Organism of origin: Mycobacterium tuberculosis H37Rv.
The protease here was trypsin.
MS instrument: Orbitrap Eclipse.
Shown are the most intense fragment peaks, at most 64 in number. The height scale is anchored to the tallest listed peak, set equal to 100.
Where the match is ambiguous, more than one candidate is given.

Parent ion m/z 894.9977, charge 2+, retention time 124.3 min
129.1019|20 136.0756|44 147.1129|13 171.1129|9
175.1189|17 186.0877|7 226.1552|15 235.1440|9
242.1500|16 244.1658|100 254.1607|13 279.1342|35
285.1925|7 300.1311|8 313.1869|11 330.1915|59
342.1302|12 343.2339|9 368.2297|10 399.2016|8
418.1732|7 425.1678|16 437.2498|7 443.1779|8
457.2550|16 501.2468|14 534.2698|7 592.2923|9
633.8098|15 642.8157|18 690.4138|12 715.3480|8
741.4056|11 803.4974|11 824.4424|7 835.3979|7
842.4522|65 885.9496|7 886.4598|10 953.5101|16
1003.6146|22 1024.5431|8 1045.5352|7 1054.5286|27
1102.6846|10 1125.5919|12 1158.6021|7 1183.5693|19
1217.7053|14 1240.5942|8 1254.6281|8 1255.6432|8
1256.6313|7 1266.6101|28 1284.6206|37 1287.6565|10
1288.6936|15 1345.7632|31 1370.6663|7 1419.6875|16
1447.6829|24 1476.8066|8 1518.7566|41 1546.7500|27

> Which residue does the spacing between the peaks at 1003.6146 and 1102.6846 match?
It works out to 99.0700, which fits valine (V) (residue mass 99.0684).

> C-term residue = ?
The residue is lysine (K).

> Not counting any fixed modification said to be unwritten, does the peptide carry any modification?
No modifications to list.

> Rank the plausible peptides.
#1 LGAAMGADVTVLSQSLKK: 99%

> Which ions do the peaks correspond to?
mz,ion
1345.7632,y(13)
1003.6146,y(9)
129.1019,y(1)-H2O
242.1500,b(3)
501.2468,b(6)
1217.7053,y(11)
147.1129,y(1)
690.4138,y(6)
803.4974,y(7)
313.1869,b(4)
1102.6846,y(10)
171.1129,b(2)
1476.8066,y(14)
285.1925,a(4)
Probable co-eluting peptide: VYRDETAPLLEYYR/2 at m/z 894.45, with y(1) 175.1189, b(4) 534.2698, b(7) 835.3979, y(7) 953.5101, y(8) 1024.5431, b(9) 1045.5352, y(9) 1125.5919, y(10) 1254.6281, b(11) 1287.6565